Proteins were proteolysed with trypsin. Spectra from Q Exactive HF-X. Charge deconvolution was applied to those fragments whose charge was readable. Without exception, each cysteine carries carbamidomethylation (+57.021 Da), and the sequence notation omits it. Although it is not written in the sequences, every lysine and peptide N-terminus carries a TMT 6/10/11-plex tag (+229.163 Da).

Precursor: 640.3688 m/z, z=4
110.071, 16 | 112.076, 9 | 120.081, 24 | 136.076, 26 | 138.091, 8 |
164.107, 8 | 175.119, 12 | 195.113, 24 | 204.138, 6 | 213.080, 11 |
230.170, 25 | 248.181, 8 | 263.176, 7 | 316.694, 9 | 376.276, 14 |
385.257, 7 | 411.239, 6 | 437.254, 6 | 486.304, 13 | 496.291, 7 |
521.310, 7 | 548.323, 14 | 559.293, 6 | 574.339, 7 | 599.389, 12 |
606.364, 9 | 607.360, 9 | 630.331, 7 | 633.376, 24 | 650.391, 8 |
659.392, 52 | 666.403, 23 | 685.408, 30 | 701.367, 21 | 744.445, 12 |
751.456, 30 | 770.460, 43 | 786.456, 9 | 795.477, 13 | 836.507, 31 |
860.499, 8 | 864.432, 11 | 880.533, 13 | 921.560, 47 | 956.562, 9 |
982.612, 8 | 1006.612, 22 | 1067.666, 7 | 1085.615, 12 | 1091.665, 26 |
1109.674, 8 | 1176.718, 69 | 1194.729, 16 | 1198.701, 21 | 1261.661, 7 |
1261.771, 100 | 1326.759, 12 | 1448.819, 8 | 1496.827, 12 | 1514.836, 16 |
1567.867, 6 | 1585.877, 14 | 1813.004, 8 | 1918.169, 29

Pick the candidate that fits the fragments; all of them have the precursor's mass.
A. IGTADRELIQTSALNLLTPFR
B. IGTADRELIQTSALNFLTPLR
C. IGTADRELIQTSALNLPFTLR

IGTADRELIQTSALNFLTPLR, option B.

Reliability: secure, 99%
Explained peaks: 230.170 (tag ion); 120.081 (imm. F); 1198.701 (b9); 1514.836 (b12); 1585.877 (b13); 486.304 (y4); 175.119 (y1); 1085.615 (b8); 599.389 (y5); 1496.827 (b12-H2O); 1326.759 (b10); 956.562 (y8-NH3); 1813.004 (b15); 860.499 (y7); 385.257 (y3); 1567.867 (b13-H2O)